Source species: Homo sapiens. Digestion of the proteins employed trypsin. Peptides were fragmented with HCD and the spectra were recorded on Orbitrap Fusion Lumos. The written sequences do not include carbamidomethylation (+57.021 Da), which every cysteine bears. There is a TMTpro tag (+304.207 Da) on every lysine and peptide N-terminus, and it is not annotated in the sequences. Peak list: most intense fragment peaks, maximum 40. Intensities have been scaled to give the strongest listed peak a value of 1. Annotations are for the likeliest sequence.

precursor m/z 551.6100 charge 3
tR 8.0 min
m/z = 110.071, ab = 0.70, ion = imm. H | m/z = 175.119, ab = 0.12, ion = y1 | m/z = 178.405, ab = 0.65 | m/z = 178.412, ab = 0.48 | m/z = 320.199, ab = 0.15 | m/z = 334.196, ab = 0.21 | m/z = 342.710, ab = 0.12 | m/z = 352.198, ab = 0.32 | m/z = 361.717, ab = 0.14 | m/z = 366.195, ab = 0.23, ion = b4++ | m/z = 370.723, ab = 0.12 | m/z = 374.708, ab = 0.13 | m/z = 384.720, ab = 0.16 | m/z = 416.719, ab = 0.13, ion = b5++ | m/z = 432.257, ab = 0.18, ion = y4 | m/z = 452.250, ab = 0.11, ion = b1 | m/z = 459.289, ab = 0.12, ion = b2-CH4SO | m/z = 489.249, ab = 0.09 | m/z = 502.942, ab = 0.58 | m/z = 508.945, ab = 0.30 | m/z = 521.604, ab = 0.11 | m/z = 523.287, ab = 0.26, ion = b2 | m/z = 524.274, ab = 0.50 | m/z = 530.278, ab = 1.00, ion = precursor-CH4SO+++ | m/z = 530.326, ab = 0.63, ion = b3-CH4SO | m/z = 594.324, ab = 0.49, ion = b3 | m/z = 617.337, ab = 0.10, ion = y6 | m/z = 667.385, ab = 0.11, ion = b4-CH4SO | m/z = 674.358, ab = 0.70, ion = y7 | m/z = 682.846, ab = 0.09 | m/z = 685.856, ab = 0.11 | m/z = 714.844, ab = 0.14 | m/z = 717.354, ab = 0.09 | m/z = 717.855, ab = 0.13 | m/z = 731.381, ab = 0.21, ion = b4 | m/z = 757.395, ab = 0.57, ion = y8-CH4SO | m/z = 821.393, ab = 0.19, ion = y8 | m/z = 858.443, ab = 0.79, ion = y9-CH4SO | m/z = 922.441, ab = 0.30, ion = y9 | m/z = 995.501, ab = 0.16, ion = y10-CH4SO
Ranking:
- M[+15.9949]AAHTM[+15.9949]GNATVGR - 0.99
Elemental formula: C60[13C]7H114N20[15N]2O22S2
Precursor error: -0.8 ppm
Intensity explained: 60%
Cleavages seen: 9 of 12
Protein: Lamina-associated polypeptide 2, isoform alpha (TMPO, P42166)
Organism: Homo sapiens
Observed mass: 1651.808 Da
Order not shown by the fragments: N8-A9, T10-G12